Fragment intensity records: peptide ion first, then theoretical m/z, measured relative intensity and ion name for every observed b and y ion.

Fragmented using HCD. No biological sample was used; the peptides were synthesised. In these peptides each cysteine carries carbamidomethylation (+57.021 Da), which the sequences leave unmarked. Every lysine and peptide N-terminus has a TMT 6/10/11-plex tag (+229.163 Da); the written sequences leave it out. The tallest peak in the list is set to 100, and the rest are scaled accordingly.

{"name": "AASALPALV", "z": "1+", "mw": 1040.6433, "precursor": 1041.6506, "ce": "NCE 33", "msms": {"231.170": [2, "y2+"],"301.207": [8, "b1+"],"372.244": [11, "b2+"],"399.260": [7, "y4+"],"459.276": [22, "b3+"],"530.314": [94, "b4+"],"643.398": [100, "b5+"],"740.450": [3, "b6+"],"811.488": [13, "b7+"],"924.572": [7, "b8+"]}}

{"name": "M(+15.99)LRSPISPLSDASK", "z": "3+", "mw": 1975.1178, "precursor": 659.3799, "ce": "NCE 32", "msms": {"323.699": [6, "b3++"],"367.215": [12, "b4++"],"376.276": [97, "y1+"],"463.308": [51, "y2+"],"472.283": [11, "b6++"],"473.774": [43, "y7++"],"515.799": [20, "b7++"],"517.290": [7, "y8++"],"534.345": [100, "y3+"],"564.326": [11, "b8++"],"620.868": [33, "b9++"],"649.372": [68, "y4+"],"664.384": [13, "b10++"],"721.897": [99, "b11++"],"736.404": [100, "y5+"],"743.925": [11, "y12++"],"757.416": [14, "b12++"],"800.467": [21, "y13++"],"849.488": [23, "y6+"],"946.541": [46, "y7+"],"1030.592": [16, "b7+"],"1033.573": [13, "y8+"],"1243.710": [16, "y10+"]}}

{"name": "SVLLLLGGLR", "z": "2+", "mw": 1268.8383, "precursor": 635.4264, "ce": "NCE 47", "msms": {"175.119": [90, "y1+"],"288.203": [7, "y2+"],"317.202": [45, "b1+"],"345.224": [5, "y3+"],"402.246": [10, "y4+"],"416.271": [54, "b2+"],"515.330": [13, "y5+"],"529.355": [94, "b3+"],"628.414": [13, "y6+"],"642.439": [100, "b4+"],"741.498": [11, "y7+"],"755.523": [35, "b5+"],"854.582": [12, "y8+"],"868.607": [8, "b6+"],"953.651": [9, "y9+"]}}

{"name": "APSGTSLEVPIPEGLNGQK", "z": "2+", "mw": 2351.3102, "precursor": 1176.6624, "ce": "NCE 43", "msms": {"301.207": [100, "b1+"],"376.276": [53, "y1+"],"398.260": [7, "b2+"],"485.292": [11, "b3+"],"504.334": [17, "y2+"],"542.314": [12, "b4+"],"561.356": [41, "y3+"],"643.361": [24, "b5+"],"675.399": [29, "y4+"],"730.393": [42, "b6+"],"788.483": [6, "y5+"],"843.477": [31, "b7+"],"845.504": [25, "y6+"],"972.520": [86, "b8+"],"974.547": [5, "y7+"],"1026.562": [2, "y18++"],"1071.600": [87, "y8+"],"1168.641": [2, "b10+"],"1184.684": [3, "y9+"],"1281.736": [19, "y10+"]}}

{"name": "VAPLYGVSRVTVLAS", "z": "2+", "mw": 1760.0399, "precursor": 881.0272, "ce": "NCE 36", "msms": {"177.087": [2, "y2+"],"329.239": [100, "b1+"],"400.276": [96, "b2+"],"497.328": [4, "b3+"],"586.853": [11, "b9++"],"610.413": [15, "b4+"],"636.387": [2, "b10++"],"686.911": [11, "b11++"],"736.445": [18, "b12++"],"773.476": [11, "b5+"],"792.987": [27, "b13++"],"828.506": [24, "b14++"],"830.497": [13, "b6+"],"832.489": [4, "y8+"],"929.566": [11, "b7+"],"931.557": [2, "y9+"],"988.579": [13, "y10+"],"1016.598": [4, "b8+"],"1151.642": [9, "y11+"],"1264.726": [4, "y12+"],"1361.779": [47, "y13+"],"1432.816": [29, "y14+"]}}

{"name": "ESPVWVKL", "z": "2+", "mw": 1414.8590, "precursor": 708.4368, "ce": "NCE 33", "msms": {"446.245": [100, "b2+"],"489.360": [30, "y2+"],"588.428": [21, "y3+"],"642.366": [23, "b4+"],"642.889": [8, "b7++"],"774.508": [14, "y4+"],"828.445": [13, "b5+"],"927.514": [8, "b6+"],"970.629": [25, "y6+"]}}

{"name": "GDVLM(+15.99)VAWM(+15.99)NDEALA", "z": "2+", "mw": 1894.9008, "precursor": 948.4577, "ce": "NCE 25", "msms": {"203.139": [5, "y2+"],"274.176": [2, "y3+"],"402.219": [3, "b2+"],"403.219": [1, "y4+"],"501.287": [11, "b3+"],"614.371": [18, "b4+"],"761.406": [26, "b5+"],"779.324": [4, "y7+"],"860.475": [70, "b6+"],"931.512": [100, "b7+"],"965.403": [5, "y8+"],"1036.440": [1, "y9+"],"1117.591": [41, "b8+"],"1264.627": [21, "b9+"],"1378.670": [4, "b10+"],"1494.697": [1, "y13+"],"1622.739": [1, "b12+"],"1693.776": [2, "b13+"]}}

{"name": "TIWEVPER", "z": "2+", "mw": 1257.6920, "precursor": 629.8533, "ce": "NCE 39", "msms": {"175.119": [79, "y1+"],"304.162": [2, "y2+"],"331.218": [48, "b1+"],"401.214": [36, "y3+"],"444.302": [43, "b2+"],"500.283": [63, "y4+"],"629.325": [14, "y5+"],"759.424": [100, "b4+"],"815.405": [23, "y6+"],"858.492": [31, "b5+"],"928.489": [18, "y7+"],"955.545": [1, "b6+"],"1084.588": [9, "b7+"]}}

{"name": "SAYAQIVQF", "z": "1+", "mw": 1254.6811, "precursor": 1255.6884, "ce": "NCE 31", "msms": {"317.202": [6, "b1+"],"388.239": [12, "b2+"],"393.213": [1, "y3+"],"551.303": [26, "b3+"],"622.340": [32, "b4+"],"750.398": [100, "b5+"],"863.482": [64, "b6+"],"962.551": [39, "b7+"],"1090.609": [17, "b8+"]}}

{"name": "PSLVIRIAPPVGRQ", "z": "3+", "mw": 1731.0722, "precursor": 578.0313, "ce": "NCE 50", "msms": {"147.076": [29, "y1+"],"303.178": [5, "y2+"],"360.199": [7, "y3+"],"414.255": [57, "b2+"],"448.300": [57, "b6++"],"459.267": [6, "y4+"],"504.842": [20, "b7++"],"527.339": [100, "b3+"],"540.361": [50, "b8++"],"556.320": [24, "y5+"],"588.887": [6, "b9++"],"626.407": [77, "b4+"],"653.373": [36, "y6+"],"715.458": [5, "b12++"],"724.410": [20, "y7+"],"739.492": [17, "b5+"],"837.494": [11, "y8+"]}}